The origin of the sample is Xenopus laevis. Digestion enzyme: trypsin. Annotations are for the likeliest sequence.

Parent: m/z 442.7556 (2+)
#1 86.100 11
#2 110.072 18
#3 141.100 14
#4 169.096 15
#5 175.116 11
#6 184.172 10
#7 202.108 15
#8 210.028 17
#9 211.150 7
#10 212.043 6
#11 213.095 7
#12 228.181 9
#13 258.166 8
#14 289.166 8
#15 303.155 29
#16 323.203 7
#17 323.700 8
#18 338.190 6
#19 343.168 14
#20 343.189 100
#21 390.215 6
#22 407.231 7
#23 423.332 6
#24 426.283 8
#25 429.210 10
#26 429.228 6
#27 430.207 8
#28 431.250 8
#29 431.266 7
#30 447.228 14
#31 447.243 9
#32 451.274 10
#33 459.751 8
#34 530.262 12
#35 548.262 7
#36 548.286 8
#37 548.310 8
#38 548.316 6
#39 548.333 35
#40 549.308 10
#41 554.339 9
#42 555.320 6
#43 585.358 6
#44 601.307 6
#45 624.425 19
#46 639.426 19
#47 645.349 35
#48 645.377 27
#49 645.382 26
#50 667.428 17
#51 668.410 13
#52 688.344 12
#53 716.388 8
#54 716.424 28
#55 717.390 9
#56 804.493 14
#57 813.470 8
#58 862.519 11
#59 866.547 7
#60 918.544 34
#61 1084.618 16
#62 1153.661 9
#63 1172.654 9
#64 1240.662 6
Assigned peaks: 86.10 = imm L/I; 141.10 = a2; 169.10 = b2; 175.12 = y1; 323.20 = y5++; 338.19 = y2; 407.23 = y7++; 451.27 = y3; 548.32 = y4; 645.38 = y5; 716.42 = y6; 813.47 = y7
Rank 1: APAPPLYR
Confidence: confident
Molecular formula: C42H65N11O10
Precursor error: +5.7 ppm
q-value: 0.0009
Precursor neutral mass: 883.497 Da